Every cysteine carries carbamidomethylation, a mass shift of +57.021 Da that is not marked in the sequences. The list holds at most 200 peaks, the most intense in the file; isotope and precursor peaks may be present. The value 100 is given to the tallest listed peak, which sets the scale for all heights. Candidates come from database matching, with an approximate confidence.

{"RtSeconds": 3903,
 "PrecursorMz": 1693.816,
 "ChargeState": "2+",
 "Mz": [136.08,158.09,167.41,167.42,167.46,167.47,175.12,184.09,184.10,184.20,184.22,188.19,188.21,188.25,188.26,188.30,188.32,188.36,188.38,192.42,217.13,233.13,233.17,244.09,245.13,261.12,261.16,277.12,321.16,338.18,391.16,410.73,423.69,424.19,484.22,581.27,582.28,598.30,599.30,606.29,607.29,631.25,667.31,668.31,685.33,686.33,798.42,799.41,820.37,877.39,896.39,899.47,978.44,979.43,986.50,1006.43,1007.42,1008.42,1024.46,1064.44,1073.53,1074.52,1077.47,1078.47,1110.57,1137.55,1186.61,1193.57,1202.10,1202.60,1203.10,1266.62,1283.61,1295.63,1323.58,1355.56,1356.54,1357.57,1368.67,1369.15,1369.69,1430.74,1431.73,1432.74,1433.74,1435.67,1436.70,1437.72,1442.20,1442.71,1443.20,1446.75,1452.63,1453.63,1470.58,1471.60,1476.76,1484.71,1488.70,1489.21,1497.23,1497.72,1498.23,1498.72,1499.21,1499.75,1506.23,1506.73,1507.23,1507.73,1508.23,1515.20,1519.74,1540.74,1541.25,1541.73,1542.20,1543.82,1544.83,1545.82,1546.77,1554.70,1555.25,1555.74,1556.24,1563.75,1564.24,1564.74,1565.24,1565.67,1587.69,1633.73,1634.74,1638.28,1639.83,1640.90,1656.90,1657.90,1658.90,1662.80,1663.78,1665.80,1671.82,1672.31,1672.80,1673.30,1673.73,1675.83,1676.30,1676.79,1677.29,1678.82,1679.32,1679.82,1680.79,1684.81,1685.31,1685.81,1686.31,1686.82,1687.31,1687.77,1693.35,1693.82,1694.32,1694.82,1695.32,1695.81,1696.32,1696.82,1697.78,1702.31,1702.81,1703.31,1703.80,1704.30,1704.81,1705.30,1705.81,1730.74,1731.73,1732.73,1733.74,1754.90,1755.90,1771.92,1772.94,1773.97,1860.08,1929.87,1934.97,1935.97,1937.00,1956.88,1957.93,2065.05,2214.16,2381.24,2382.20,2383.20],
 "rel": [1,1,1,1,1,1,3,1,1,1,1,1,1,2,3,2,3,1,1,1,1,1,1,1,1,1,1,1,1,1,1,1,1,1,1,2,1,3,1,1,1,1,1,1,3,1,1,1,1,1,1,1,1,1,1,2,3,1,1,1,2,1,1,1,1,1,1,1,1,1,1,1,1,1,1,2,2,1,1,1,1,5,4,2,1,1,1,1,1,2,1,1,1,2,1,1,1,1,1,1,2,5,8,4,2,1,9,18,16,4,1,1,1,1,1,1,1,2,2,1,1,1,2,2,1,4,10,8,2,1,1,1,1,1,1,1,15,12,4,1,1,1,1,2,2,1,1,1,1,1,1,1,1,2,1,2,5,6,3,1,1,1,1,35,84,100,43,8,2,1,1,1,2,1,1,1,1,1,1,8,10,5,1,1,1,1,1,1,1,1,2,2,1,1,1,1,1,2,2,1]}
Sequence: no peptide assigned

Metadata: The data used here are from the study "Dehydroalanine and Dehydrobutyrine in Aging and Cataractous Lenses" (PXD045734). The sample was obtained from Homo sapiens. The sample: material: lens fiber cells; extract: urea-soluble fraction. The protease used was trypsin. The instrument was Q Exactive, and the fragmentation method was HCD.